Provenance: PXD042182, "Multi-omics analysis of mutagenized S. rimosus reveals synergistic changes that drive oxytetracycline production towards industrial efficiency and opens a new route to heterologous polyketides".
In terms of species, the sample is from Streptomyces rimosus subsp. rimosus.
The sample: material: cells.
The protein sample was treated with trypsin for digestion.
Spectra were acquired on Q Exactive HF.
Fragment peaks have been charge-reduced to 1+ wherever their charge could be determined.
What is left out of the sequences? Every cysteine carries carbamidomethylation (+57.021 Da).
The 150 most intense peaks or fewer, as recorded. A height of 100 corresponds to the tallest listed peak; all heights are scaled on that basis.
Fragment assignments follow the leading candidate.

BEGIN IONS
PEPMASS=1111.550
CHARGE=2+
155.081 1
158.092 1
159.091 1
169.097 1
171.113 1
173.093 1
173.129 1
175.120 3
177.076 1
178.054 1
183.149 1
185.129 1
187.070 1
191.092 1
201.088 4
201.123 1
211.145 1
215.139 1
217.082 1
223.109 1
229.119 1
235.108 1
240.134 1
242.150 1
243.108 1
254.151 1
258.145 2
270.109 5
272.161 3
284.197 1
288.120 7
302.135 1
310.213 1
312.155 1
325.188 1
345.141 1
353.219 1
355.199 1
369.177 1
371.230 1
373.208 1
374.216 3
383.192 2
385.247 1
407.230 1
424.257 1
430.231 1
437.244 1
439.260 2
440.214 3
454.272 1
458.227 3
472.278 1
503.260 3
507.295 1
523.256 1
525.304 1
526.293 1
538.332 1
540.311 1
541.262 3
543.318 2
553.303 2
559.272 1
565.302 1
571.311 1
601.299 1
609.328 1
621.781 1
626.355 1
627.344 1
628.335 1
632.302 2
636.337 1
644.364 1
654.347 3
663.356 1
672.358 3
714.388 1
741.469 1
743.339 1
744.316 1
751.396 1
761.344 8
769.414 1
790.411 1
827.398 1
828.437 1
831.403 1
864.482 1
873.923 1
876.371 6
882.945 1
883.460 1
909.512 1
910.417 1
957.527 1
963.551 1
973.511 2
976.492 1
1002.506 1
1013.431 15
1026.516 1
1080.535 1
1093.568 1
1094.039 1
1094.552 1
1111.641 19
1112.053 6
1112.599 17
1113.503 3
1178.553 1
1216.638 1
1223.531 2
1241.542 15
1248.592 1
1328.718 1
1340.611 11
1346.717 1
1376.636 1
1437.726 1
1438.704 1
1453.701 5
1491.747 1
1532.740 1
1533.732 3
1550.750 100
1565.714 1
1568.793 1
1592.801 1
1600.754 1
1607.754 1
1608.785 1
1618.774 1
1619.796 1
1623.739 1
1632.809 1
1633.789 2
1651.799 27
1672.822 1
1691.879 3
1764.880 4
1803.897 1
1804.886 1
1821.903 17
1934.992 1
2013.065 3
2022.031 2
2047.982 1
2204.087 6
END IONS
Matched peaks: y_1-17 = 158.092, int. IG = 171.113, a_2 = 173.093, int. SI-28 = 173.129, y_1 = 175.120, int. PL-28 = 183.149, b_2 = 201.088, int. SI = 201.123, int. PL = 211.145, int. LT = 215.139, int. ES = 217.082, int. VE = 229.119, int. SIG-18 = 240.134, int. GLT-18 = 254.151, int. SIG = 258.145, b_3-18 = 270.109, int. GLT = 272.161, int. IGL = 284.197, b_3 = 288.120, int. PLV = 310.213, int. SIGL = 371.230, y_3 = 374.216, b_4-18 = 383.192, int. IGLT = 385.247, a_5 = 430.231, int. PLVE = 439.260, b_5-18 = 440.214, b_5 = 458.227, y_4 = 503.260, a_6 = 543.318, b_6-18 = 553.303, b_6 = 571.311, y_5 = 632.302, a_7 = 644.364, b_7-18 = 654.347, b_7 = 672.358, y_6-18 = 743.339, y_6-17 = 744.316, b_8-18 = 751.396, y_6 = 761.344, b_8 = 769.414, b_9-18 = 864.482, y_7 = 876.371, y_15^2+ = 882.945, b_10-18 = 963.551, y_18-18^2+ = 1002.506, y_8 = 1013.431, y_10-18 = 1223.531, y_10 = 1241.542, b_13-18 = 1328.718, y_11 = 1340.611, y_12 = 1453.701, y_13-18 = 1532.740, y_13-17 = 1533.732, y_13 = 1550.750, y_14-18 = 1633.789, y_14 = 1651.799, y_15 = 1764.880, y_16-18 = 1803.897, y_16-18 iso1 = 1804.886, y_16 = 1821.903, y_17 = 1934.992, y_18 = 2022.031, b_19 = 2047.982
Rank 1: AESIGLTPLVEVHDEEEAQR
Reliability: firm, 99%
PTMs: none
Formula: C94H152N26O36
Calculated mass: 2221.0863 Da
Share of listed intensity explained: 72%
Bonds covered: 16 of 19
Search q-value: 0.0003
Measured neutral mass: 2221.085 Da